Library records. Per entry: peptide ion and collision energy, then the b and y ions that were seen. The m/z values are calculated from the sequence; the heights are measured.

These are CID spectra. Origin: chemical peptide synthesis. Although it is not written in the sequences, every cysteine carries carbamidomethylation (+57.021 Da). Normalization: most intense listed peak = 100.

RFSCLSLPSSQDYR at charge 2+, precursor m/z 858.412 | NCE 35
304.177;1 [b2] | 338.182;58 [y2] | 391.209;1 [b3] | 453.209;1 [y3] | 481.250;1 [b8++] |
483.238;1 [y8++] | 551.240;1 [b4] | 568.282;1 [b10++] | 581.268;1 [y4] | 583.296;1 [y10++] |
632.311;1 [b11++] | 663.311;1 [y11++] | 664.324;2 [b5] | 668.300;1 [y5] | 706.827;1 [y12++] |
751.356;4 [b6] | 755.332;1 [y6] | 771.356;1 [b13++] | 780.362;1 [y13++] | 852.385;5 [y7] |
864.440;6 [b7] | 961.492;1 [b8] | 965.469;2 [y8] | 1048.524;1 [b9] | 1052.501;2 [y9] |
1135.556;2 [b10] | 1165.585;2 [y10] | 1263.615;2 [b11] | 1325.615;1 [y11] | 1378.642;100 [b12] |
1412.647;1 [y12] | 1541.705;3 [b13] | 1559.716;3 [y13]

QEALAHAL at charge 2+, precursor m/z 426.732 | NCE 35
132.102;1 [y1] | 203.139;4 [y2] | 206.121;1 [y4++] | 258.108;6 [b2] | 262.663;3 [y5++] |
298.182;11 [y6++] | 325.666;2 [b6++] | 329.146;2 [b3] | 340.198;20 [y3] | 361.185;12 [b7++] |
362.703;1 [y7++] | 411.235;100 [y4] | 442.230;1 [b4] | 513.267;1 [b5] | 524.319;27 [y5] |
595.356;23 [y6] | 650.326;2 [b6] | 721.363;1 [b7] | 724.399;1 [y7]

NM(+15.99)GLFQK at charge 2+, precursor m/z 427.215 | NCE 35
147.113;7 [y1] | 262.086;74 [b2] | 275.171;5 [y2] | 296.676;1 [y5++] | 319.107;7 [b3] |
370.194;13 [y6++] | 422.240;12 [y3] | 432.191;2 [b4] | 535.324;4 [y4] | 579.260;3 [b5] |
592.345;100 [y5] | 707.318;10 [b6] | 739.381;3 [y6]

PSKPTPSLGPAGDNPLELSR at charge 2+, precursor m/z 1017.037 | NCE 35
313.187;6 [b3] | 375.235;9 [y3] | 410.240;2 [b4] | 504.278;5 [y4] | 511.287;9 [b5] |
517.287;1 [b11++] | 536.275;1 [y10++] | 584.801;4 [y11++] | 603.312;1 [b13++] | 608.340;1 [b6] |
613.312;4 [y12++] | 617.362;2 [y5] | 660.333;1 [b14++] | 669.854;3 [y13++] | 695.372;7 [b7] |
713.370;1 [y14++] | 714.414;21 [y6] | 761.897;62 [y15++] | 765.402;1 [b16++] | 808.456;18 [b8] |
812.420;7 [y16++] | 828.457;100 [y7] | 860.947;56 [y17++] | 865.478;12 [b9] | 886.465;2 [b18++] |
924.994;71 [y18++] | 929.981;2 [b19++] | 943.484;7 [y8] | 962.531;2 [b10] | 968.510;15 [y19++] |
1000.506;19 [y9] | 1033.568;4 [b11] | 1071.543;3 [y10] | 1090.589;3 [b12] | 1168.596;49 [y11] |
1205.616;57 [b13] | 1225.617;94 [y12] | 1319.659;12 [b14] | 1338.701;16 [y13] | 1416.712;1 [b15] |
1425.733;9 [y14] | 1522.786;81 [y15] | 1529.796;2 [b16] | 1623.834;7 [y16] | 1658.838;8 [b17] |
1720.886;68 [y17] | 1771.922;4 [b18] | 1848.981;1 [y18] | 1858.954;3 [b19] | 1936.013;1 [y19]

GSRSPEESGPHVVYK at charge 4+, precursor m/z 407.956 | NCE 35
145.061;3 [b2] | 147.113;4 [y1] | 151.085;1 [b3++] | 194.601;1 [b4++] | 205.126;1 [y3++] |
243.127;26 [b5++] | 248.146;1 [y6+++] | 254.660;4 [y4++] | 267.154;1 [y7+++] | 296.164;4 [y8+++] |
301.162;4 [b3] | 307.648;33 [b6++] | 310.176;5 [y2] | 323.190;3 [y5++] | 339.178;2 [y9+++] |
372.170;25 [b7++] | 374.504;10 [b11+++] | 388.194;19 [b4] | 400.227;26 [y7++] | 409.245;1 [y3] |
414.544;3 [y11+++] | 415.686;1 [b8++] | 440.549;2 [b13+++] | 443.554;72 [y12+++] | 443.743;72 [y8++] |
444.196;50 [b9++] | 485.247;2 [b5] | 492.723;2 [b10++] | 494.904;2 [b14+++] | 495.588;27 [y13+++] |
508.264;100 [y9++] | 508.313;100 [y4] | 524.599;6 [y14+++] | 561.252;5 [b11++] | 572.785;13 [y10++] |
610.786;1 [b12++] | 614.289;9 [b6] | 621.312;3 [y11++] | 645.372;1 [y5] | 660.321;7 [b13++] |
664.828;1 [y12++] | 742.425;1 [y6] | 743.332;2 [b7] | 799.446;1 [y7] | 830.364;1 [b8] |
886.478;1 [y8] | 887.385;1 [b9] | 1015.521;1 [y9] | 1144.563;1 [y10]